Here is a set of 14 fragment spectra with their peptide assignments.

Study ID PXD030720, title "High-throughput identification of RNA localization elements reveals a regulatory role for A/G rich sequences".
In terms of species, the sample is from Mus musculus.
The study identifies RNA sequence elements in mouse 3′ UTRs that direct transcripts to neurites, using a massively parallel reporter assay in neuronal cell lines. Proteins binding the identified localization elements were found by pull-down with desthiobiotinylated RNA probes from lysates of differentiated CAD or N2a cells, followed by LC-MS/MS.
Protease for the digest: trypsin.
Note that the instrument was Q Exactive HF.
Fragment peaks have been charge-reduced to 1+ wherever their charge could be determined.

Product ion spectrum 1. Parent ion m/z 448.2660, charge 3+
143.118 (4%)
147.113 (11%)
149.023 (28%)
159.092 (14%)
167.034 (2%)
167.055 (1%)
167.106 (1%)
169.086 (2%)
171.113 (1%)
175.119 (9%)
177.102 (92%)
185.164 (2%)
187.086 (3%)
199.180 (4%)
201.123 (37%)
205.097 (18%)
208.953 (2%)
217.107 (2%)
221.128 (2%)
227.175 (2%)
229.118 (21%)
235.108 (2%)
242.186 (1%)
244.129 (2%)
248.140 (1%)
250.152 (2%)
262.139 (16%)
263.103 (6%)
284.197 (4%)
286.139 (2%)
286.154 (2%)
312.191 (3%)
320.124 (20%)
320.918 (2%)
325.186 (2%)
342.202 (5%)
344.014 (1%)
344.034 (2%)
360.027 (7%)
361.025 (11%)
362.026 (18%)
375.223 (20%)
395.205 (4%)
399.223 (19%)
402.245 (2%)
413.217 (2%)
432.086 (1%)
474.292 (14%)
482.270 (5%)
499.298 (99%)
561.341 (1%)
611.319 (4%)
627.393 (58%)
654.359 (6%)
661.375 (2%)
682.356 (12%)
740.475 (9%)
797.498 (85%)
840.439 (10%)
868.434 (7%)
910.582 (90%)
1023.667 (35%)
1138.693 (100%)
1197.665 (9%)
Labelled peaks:
* 1138.693 = y10
* 499.298 = y4
* 177.102 = a2
* 910.582 = y8
* 797.498 = y7
* 627.393 = y5
* 201.123 = internal DI-28
* 1023.667 = y9
* 229.118 = internal DI
* 320.124 = b3
* 399.223 = internal DILG
* 205.097 = b2
* 175.119 = y1
* 740.475 = y6
* 263.103 = internal FD
* 482.270 = y4-17
* 342.202 = internal DIL
* 143.118 = internal LG-28
* 199.180 = internal IL-28
* 284.197 = internal ILG
* 187.086 = b2-18
* 286.154 = y2-17
* 250.152 = y4^2
* 325.186 = internal PVQ
* 235.108 = internal FD-28
* 227.175 = internal IL
* 402.245 = y3
* 171.113 = internal LG
* 561.341 = y10-17^2
* 242.186 = internal IK
Ranking:
#1 GFDILGIKPVQR (confidence 99%)

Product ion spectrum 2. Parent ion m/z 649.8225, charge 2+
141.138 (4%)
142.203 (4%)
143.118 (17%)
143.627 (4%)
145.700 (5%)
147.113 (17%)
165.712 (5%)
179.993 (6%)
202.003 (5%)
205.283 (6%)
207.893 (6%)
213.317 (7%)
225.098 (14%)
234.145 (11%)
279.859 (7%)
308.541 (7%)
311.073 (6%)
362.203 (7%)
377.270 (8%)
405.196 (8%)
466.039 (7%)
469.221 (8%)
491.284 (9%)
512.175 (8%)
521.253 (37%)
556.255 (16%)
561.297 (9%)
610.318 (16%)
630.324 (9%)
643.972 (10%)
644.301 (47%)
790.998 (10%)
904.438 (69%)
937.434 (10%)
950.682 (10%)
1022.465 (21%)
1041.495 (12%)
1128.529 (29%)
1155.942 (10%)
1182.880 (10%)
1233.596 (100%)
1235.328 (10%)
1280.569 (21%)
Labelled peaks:
* 904.438 = y8
* 521.253 = y9^2
* 1128.529 = y10
* 143.118 = a2
* 147.113 = y1
* 556.255 = y10-17^2
* 1041.495 = y9
* 234.145 = y2
* 937.434 = b9
* 561.297 = y5
* 469.221 = b9^2
* 405.196 = b8^2
* 362.203 = y3
Ranking:
#1 GISHDDIAQQSK (confidence 99%)

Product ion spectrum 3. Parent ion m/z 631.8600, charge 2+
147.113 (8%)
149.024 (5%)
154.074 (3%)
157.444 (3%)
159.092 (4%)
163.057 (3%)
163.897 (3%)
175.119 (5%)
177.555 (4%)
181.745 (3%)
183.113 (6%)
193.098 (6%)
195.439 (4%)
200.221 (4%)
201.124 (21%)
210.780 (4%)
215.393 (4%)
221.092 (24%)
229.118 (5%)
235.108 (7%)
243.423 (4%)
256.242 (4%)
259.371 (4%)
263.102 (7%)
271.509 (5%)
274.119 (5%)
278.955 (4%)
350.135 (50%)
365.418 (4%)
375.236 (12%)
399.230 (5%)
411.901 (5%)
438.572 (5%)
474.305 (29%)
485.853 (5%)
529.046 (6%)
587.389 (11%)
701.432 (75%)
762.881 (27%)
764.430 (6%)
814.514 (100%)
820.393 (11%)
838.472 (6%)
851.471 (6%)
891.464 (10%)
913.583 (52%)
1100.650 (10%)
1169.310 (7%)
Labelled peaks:
* 814.514 = y7
* 701.432 = y6
* 913.583 = y8
* 350.135 = b3
* 474.305 = y4
* 221.092 = b2
* 201.124 = internal LS
* 375.236 = y3
* 587.389 = y5
* 193.098 = a2
* 183.113 = internal LS-18
* 229.118 = internal EV
* 175.119 = y1
Ranking:
#1 YGEVLNLVLSR (confidence 99%)

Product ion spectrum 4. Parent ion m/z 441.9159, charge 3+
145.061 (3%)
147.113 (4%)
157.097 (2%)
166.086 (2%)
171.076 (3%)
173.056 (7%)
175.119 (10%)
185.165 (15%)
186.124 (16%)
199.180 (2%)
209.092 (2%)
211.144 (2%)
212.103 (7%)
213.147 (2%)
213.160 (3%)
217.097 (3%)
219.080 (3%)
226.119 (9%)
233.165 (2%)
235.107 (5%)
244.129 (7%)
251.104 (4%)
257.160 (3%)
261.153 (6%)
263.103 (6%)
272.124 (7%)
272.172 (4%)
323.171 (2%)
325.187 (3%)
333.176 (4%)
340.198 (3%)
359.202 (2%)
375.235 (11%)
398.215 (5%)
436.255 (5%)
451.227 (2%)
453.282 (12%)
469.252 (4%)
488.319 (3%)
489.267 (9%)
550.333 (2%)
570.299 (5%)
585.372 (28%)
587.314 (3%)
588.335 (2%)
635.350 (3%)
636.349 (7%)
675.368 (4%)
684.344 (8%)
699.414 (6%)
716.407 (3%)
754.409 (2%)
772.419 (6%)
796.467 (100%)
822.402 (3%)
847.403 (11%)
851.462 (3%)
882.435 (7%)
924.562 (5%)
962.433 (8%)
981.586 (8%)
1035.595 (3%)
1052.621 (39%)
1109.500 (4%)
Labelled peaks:
* 796.467 = y7
* 1052.621 = y10
* 585.372 = y5
* 186.124 = internal GK
* 375.235 = y3
* 175.119 = y1
* 981.586 = y9
* 272.124 = b3
* 212.103 = internal PN
* 244.129 = a3
* 173.056 = b2
* 699.414 = y6
* 924.562 = y8
* 257.160 = internal AGK
* 145.061 = a2
* 325.187 = internal NPL
* 1035.595 = y10-17
* 340.198 = internal KPN
* 488.319 = y4
* 157.097 = internal GV
* 211.144 = internal PL
Ranking:
#1 DGVAGKPNPLLSR (confidence 99%)

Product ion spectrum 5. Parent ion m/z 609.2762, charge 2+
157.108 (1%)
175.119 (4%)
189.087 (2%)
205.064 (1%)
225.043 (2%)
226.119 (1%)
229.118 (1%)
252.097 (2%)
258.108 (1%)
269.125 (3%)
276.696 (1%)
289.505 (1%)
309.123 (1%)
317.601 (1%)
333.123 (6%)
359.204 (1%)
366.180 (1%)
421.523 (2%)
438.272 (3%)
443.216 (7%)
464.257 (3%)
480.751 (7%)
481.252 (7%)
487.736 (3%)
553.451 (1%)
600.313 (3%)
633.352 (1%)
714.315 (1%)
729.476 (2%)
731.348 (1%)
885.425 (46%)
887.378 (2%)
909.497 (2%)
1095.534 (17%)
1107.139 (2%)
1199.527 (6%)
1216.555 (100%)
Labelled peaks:
* 885.425 = y9
* 443.216 = y9^2
* 333.123 = b3
* 175.119 = y1
* 269.125 = b3-64
* 205.064 = b2
* 731.348 = y7
* 359.204 = y3
* 366.180 = y7^2
* 157.108 = y1-18
Ranking:
#1 M[Oxidation]GQPGPGSMPSR (confidence 90%)

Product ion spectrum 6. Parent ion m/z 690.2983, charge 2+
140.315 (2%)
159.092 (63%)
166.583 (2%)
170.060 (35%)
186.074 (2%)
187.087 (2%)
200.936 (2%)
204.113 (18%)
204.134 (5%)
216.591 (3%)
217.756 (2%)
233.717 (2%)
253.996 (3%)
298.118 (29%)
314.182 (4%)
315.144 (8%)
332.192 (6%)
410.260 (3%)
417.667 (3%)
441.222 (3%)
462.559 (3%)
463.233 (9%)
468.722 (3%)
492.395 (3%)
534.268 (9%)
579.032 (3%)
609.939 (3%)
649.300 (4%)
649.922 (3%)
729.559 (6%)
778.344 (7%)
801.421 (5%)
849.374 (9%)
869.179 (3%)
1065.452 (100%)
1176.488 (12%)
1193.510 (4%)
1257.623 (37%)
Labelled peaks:
* 1065.452 = y10
* 159.092 = Imm-W
* 298.118 = b2-17
* 1176.488 = y11-17
* 849.374 = y8
* 534.268 = y5
* 463.233 = y4
* 315.144 = b2
* 778.344 = y7
* 332.192 = y3
* 204.134 = y2
* 314.182 = y3-18
* 1193.510 = y11
* 649.300 = y6
Ranking:
#1 WQSEAEDAMQGK (confidence 99%)

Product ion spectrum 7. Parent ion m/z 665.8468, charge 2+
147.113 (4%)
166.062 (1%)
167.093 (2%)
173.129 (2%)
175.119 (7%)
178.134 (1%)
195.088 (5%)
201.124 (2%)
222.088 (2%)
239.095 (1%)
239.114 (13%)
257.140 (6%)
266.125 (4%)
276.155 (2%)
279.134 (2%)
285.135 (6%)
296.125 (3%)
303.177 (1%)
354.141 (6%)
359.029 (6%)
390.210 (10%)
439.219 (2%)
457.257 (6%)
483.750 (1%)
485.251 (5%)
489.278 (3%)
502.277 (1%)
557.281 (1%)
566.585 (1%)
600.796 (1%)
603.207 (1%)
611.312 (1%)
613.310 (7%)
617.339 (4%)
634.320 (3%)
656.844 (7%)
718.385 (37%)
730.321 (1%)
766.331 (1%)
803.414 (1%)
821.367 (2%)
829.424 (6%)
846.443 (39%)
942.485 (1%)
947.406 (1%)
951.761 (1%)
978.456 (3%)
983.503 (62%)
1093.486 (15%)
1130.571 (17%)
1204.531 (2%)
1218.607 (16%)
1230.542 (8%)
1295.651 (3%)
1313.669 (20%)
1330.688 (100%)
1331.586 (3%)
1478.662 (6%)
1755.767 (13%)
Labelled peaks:
* 1330.688 = p
* 983.503 = y8
* 846.443 = y7
* 718.385 = y6
* 1130.571 = y9
* 390.210 = y3
* 656.844 = p-18^2
* 175.119 = y1
* 613.310 = b5
* 457.257 = a4
* 285.135 = internal FH
* 257.140 = internal FH-28
* 829.424 = y7-17
* 485.251 = b4
* 617.339 = y5
* 266.125 = internal HQ
* 489.278 = y4
* 173.129 = a2
* 201.124 = b2
* 600.796 = y10-17^2
* 557.281 = y9-17^2
* 303.177 = y2
Ranking:
#1 LSFHQTQVSQR (confidence 99%)

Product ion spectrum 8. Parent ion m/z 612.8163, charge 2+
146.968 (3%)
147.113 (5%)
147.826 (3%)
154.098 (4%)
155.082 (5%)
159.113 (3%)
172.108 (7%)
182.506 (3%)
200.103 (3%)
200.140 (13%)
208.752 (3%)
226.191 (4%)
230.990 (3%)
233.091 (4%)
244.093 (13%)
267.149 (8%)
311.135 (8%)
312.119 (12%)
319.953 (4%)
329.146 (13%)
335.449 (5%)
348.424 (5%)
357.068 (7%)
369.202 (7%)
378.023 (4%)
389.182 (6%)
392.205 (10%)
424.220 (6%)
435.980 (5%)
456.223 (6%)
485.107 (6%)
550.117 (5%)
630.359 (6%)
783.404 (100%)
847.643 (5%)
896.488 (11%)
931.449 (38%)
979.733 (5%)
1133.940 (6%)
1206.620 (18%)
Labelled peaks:
* 783.404 = y7
* 931.449 = b9
* 329.146 = b3
* 312.119 = b3-17
* 896.488 = y8
* 392.205 = y7^2
* 311.135 = b3-18
* 172.108 = a2
* 424.220 = b4-18
* 389.182 = internal PGAY
* 147.113 = y1
* 155.082 = internal PG
* 200.103 = b2
Ranking:
#1 QAELPGAYTFK (confidence 99%)

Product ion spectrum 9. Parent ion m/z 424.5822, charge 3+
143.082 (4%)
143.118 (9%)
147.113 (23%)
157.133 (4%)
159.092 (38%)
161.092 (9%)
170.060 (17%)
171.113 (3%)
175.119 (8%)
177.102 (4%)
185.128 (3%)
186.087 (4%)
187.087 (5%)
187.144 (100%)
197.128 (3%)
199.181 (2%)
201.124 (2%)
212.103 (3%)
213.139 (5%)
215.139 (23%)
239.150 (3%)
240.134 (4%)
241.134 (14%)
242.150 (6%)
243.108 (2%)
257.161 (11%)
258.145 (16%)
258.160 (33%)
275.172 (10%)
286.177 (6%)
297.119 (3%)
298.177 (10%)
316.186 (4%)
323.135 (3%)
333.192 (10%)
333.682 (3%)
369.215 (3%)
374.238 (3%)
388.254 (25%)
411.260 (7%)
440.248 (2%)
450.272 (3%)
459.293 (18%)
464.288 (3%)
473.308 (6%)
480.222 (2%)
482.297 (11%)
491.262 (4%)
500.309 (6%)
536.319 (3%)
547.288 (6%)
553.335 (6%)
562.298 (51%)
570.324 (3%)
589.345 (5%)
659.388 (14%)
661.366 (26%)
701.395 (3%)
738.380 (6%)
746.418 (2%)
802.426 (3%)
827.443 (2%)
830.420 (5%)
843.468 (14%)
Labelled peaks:
* 187.144 = a2
* 388.254 = y3
* 215.139 = b2
* 147.113 = y1
* 459.293 = y4
* 258.145 = y2-17
* 843.468 = y8
* 482.297 = b5-18
* 257.161 = y2-18
* 275.172 = y2
* 298.177 = b3-18
* 411.260 = b4-18
* 286.177 = internal TLA
* 500.309 = b5
* 242.150 = internal LQ
* 553.335 = b6-18
* 157.133 = internal LA-28
* 316.186 = b3
* 143.082 = internal AA
* 186.087 = internal AN
* 197.128 = b2-18
* 570.324 = y5-17
* 701.395 = y6
* 185.128 = internal LA
* 243.108 = internal NQ
Ranking:
#1 TLTLAANQALQK (confidence 99%)

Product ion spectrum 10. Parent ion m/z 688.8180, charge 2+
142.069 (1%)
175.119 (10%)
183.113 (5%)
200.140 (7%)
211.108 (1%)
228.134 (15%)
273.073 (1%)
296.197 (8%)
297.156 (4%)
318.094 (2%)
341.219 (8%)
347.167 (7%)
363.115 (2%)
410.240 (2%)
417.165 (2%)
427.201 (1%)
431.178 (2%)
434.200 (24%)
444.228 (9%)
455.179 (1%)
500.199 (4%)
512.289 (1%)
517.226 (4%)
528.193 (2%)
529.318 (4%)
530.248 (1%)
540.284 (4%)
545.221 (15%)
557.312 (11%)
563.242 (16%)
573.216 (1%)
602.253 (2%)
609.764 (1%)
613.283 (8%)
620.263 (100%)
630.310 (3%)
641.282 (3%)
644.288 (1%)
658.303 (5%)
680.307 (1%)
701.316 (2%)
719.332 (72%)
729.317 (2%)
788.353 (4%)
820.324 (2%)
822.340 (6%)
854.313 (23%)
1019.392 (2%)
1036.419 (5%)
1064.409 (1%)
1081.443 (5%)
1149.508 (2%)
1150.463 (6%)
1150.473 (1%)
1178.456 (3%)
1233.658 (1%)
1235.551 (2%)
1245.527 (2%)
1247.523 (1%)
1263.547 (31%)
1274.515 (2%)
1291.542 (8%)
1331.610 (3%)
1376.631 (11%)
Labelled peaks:
* 545.221 = b5
* 1376.631 = p
* 175.119 = y1
* 658.303 = y5-18
* 517.226 = a5
* 602.253 = b6
* 701.316 = b7
* 528.193 = b5-17
* 417.165 = b4
* 680.307 = p-17^2
Ranking:
#1 TAEDQGVDEKER (confidence 90%)

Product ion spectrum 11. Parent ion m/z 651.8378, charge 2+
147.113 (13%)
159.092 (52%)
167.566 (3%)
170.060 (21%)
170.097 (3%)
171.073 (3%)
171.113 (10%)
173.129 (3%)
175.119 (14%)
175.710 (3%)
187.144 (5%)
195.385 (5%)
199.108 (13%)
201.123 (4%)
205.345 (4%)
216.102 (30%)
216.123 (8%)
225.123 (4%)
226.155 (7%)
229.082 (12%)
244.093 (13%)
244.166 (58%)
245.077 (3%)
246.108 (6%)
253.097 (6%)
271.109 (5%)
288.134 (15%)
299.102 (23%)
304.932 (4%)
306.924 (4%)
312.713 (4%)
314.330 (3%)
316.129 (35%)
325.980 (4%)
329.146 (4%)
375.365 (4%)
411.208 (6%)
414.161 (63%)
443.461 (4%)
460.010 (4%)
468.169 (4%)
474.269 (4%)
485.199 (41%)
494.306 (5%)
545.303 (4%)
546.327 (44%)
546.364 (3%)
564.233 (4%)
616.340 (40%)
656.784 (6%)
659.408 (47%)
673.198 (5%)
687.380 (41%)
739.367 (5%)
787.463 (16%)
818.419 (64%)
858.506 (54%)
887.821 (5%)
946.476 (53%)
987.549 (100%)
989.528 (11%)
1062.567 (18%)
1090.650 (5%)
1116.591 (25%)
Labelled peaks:
* 987.549 = y10
* 858.506 = y9
* 159.092 = Imm-W
* 659.408 = y7
* 546.327 = y6
* 316.129 = b2
* 1116.591 = y11
* 787.463 = y8
* 288.134 = a2
* 147.113 = y1
* 329.146 = internal EAQ
Ranking:
#1 WEEAQLGAASLK (confidence 99%)

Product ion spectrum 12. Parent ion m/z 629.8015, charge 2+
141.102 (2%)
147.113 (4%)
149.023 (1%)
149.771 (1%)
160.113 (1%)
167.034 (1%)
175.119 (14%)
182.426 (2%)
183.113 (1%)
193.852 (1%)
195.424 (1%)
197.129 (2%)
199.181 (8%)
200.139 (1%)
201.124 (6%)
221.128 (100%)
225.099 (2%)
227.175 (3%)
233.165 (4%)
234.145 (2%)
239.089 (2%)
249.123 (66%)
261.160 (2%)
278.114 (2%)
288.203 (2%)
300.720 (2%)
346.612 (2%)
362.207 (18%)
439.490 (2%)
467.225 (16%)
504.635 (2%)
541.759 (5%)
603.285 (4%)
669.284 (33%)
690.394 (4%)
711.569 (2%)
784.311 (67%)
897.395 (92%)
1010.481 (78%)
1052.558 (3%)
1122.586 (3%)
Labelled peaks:
* 221.128 = a2
* 897.395 = y7
* 1010.481 = y8
* 784.311 = y6
* 249.123 = b2
* 669.284 = y5
* 362.207 = b3
* 467.225 = y3
* 175.119 = y1
* 199.181 = internal LL-28
* 233.165 = internal FL-28
* 227.175 = internal LL
* 261.160 = internal FL
Ranking:
#1 TFLLDSDYER (confidence 99%)

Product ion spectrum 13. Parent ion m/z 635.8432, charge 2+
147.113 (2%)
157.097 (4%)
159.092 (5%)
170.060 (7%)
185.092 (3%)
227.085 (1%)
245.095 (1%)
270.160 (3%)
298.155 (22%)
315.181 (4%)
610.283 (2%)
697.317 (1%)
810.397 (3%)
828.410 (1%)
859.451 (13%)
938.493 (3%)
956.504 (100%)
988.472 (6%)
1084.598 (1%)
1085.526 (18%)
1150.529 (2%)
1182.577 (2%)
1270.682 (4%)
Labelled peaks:
* 956.504 = y9
* 298.155 = b2-17
* 859.451 = y8
* 159.092 = Imm-W
* 315.181 = b2
* 1270.682 = p
* 938.493 = y9-18
* 147.113 = y1
* 610.283 = internal PPQGTE
* 1084.598 = y10
Ranking:
#1 WKPPQGTESIK (confidence 90%)

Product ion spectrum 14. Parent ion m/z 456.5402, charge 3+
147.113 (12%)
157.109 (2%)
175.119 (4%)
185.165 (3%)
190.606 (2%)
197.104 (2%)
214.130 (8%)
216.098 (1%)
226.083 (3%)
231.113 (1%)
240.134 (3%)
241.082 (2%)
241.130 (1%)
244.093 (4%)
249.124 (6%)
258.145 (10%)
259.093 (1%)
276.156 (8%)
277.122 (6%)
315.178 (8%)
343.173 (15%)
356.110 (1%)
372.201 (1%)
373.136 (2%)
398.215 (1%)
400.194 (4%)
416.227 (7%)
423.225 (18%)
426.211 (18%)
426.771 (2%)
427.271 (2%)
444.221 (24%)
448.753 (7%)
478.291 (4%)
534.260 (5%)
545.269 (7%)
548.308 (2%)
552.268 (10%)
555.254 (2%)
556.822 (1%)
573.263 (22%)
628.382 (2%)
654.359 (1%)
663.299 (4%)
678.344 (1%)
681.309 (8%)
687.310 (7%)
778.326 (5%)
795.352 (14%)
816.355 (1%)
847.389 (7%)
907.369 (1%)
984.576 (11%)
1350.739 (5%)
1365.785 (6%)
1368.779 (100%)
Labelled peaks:
* 444.221 = b4
* 573.263 = b5
* 426.211 = b4-18
* 423.225 = y3
* 343.173 = b3
* 795.352 = y6
* 147.113 = y1
* 552.268 = y4
* 258.145 = y2-18
* 315.178 = a3
* 681.309 = y5
* 214.130 = b2
* 276.156 = y2
* 545.269 = a5
* 687.310 = b6
* 416.227 = a4
* 534.260 = y4-18
* 778.326 = y6-17
* 663.299 = y5-18
* 244.093 = internal EN
* 226.083 = internal EN-18
* 555.254 = b5-18
* 241.082 = internal EE-18
* 197.104 = b2-17
* 373.136 = internal ENE
* 259.093 = internal EE
* 907.369 = y7-17
* 216.098 = internal EN-28
* 816.355 = b7
Ranking:
#1 RGETENEEFEK (confidence 99%)